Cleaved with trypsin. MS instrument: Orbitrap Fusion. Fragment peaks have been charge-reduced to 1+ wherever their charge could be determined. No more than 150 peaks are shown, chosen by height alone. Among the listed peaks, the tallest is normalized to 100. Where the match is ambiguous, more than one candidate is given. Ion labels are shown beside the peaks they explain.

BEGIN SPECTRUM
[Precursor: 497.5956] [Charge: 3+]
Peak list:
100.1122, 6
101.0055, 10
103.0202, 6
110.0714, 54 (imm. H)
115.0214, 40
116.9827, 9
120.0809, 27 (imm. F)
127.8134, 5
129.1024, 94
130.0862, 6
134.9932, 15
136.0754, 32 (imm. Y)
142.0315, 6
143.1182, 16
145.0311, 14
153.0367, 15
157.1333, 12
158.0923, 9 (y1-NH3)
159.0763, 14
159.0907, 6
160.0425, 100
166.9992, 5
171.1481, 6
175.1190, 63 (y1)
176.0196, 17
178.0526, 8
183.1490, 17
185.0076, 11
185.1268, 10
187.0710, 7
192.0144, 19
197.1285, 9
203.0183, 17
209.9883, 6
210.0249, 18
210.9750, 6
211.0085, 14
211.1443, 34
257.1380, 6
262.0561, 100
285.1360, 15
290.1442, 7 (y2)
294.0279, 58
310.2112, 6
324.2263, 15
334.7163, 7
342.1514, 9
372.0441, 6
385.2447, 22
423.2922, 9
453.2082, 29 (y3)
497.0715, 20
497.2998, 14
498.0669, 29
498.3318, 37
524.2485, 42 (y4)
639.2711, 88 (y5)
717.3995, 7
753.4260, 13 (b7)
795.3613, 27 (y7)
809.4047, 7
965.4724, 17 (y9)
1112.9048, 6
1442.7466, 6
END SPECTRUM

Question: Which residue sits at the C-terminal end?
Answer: Arginine (R)

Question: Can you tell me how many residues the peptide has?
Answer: It contains 13 residues.

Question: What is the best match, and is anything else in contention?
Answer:
1. LKFHGLGVDAYDR, probability 98%